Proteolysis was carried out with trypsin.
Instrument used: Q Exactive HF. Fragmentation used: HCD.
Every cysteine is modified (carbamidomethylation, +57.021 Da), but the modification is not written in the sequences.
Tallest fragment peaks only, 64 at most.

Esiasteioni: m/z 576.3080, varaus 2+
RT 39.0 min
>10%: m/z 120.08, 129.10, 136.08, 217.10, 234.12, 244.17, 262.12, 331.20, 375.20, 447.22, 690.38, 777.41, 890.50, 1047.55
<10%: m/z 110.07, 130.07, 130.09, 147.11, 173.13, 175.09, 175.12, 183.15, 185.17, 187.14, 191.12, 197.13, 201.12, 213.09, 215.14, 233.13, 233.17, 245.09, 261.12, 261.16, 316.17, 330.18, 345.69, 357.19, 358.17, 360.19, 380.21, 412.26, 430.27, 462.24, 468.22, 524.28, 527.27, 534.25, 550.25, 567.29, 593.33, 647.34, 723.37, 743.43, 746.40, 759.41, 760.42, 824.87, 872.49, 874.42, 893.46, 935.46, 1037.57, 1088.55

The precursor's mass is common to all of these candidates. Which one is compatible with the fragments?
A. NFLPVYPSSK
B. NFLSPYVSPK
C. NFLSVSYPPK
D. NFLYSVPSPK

Answer B: NFLSPYVSPK. b and y ions matched: 6 for A, 13 for B, 10 for C and 8 for D.

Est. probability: 99%
Interpreted peaks: {"234.12": "a2", "777.41": "y7", "890.50": "y8", "120.08": "Imm-F", "690.38": "y6", "262.12": "b2", "375.20": "b3", "331.20": "y3", "129.10": "y1-H2O", "244.17": "y2", "447.22": "internal SPYV", "136.08": "Imm-Y", "147.11": "y1", "201.12": "internal LS", "358.17": "b3-NH3", "345.69": "y6 2+", "759.41": "y7-H2O", "430.27": "y4", "593.33": "y5", "261.12": "internal PY", "872.49": "y8-H2O", "233.17": "internal FL-CO", "357.19": "b3-H2O", "261.16": "internal FL", "130.09": "y1-NH3", "173.13": "internal LS-CO", "462.24": "b4", "233.13": "internal PY-CO", "380.21": "y7-H2O 2+", "360.19": "internal PYV", "412.26": "y4-H2O", "1037.57": "y9", "245.09": "b2-NH3"}